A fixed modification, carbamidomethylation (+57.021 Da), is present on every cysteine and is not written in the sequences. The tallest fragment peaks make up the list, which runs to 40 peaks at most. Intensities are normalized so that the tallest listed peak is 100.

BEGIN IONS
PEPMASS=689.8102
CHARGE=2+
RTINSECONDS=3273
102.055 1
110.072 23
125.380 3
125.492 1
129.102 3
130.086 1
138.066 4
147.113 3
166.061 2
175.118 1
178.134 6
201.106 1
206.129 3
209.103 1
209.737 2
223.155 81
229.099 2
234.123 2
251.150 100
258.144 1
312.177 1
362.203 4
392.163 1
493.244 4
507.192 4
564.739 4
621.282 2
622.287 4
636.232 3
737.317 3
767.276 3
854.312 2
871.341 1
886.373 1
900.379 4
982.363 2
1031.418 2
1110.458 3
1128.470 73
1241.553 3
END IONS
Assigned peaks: y1 +K at 147.11; y3 +SQ at 362.20; y4 +M at 493.24; y5 +E at 622.29; y6 +D at 737.32; y7 +Y at 900.38; y8 +M at 1031.42; y9 +P at 1128.47; y9 2+ at 564.74; y10 +L at 1241.55; y10 2+ at 621.28; b2 +HL at 251.15; b7 at 886.37; y1-H2O at 129.10; y1-NH3 at 130.09; y2-NH3 at 258.14; y9-H2O at 1110.46; a2 at 223.16; int PM-CO at 201.11; int PM at 229.10; int PMY at 392.16; int PMYD at 507.19; int PMYDE at 636.23; int PMYDEM at 767.28; imm. E at 102.06; imm. H at 110.07
Best candidate: HLPMYDEMSQK
Confidence: confident, 99%
Elemental formula: C59H91N15O19S2
Precursor mass error: +0.1 ppm
Matched intensity: 91%
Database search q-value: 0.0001
Residues whose order the peaks leave open: S9-Q10

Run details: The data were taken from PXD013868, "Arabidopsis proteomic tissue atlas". Sample species: Arabidopsis thaliana. The sample: strain: Columbia-0; genotype: wild type. Enzyme: trypsin. The instrument in this experiment was Q Exactive HF; ions were fragmented by HCD.